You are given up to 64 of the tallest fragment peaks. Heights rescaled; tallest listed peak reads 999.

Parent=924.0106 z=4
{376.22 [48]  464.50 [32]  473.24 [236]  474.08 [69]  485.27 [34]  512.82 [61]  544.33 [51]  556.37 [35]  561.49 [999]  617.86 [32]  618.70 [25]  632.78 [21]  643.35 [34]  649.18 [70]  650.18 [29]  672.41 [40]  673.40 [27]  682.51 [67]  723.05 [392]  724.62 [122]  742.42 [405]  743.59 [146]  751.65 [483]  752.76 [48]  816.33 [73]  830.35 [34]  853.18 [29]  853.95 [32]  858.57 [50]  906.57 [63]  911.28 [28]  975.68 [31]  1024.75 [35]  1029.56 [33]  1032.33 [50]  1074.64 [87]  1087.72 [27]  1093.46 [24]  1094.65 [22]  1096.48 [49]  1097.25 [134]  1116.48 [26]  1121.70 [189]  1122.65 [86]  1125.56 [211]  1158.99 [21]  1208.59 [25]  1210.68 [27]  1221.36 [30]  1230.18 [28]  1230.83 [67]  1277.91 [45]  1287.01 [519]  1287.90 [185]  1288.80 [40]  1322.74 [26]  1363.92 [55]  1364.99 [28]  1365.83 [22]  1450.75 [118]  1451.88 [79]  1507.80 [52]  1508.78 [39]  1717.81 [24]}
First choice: [TMT6plex]-AALASVPGPAEAVGDGLEDLEGPILPPPSAGAAPK[TMT6plex] 0.99
Mods: a TMT 6/10/11-plex tag on the N-terminus and a TMT 6/10/11-plex tag on K35; Elemental formula: C160[13C]8H272N38[15N]2O52; Mass error: +1.5 ppm; Matched intensity: 70%; Cleavages seen: 16 of 34; Protein: Exonuclease 1 (PAPYR_737, A0ABQ8UWA4); Taxon: Paratrimastix pyriformis; Neutral mass: 3692.013 Da; Order not shown by the fragments: A1-L3, P7-V13, G14-L20, P23-I24, P28-A30, G31-A32
Ions assigned: 561.49 y10²⁺, 1287.01 b25²⁺, 751.65 y14²⁺, 742.42 b6, 723.05 y13²⁺, 473.24 y2, 1125.56 b22²⁺, 1121.70 y10, 724.62 b6-H2O, 1122.65 y10 iso1, 474.08 y2 iso1, 512.82 y9²⁺, 1363.92 b13, 544.33 y3, 1032.33 b20²⁺, 376.22 y1, 1277.91 b25-H2O²⁺, 672.41 y5, 1024.75 y9, 556.37 b4, 643.35 b5, 485.27 b3, 617.86 y11²⁺, 464.50 y8²⁺, 1221.36 b24-H2O²⁺, 1364.99 b13 iso1, 1230.18 b24²⁺, 1087.72 b21-H2O²⁺

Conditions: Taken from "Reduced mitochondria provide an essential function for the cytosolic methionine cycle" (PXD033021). Organism of origin: Paratrimastix pyriformis. Experimental condition: material: cells; tmt channels: differential centrifugation subcellular fractions (LOPIT). The digesting enzyme was trypsin. Which instrument and fragmentation? Orbitrap Fusion and CID. Low-resolution MS/MS; allow 0.5 m/z on fragment masses.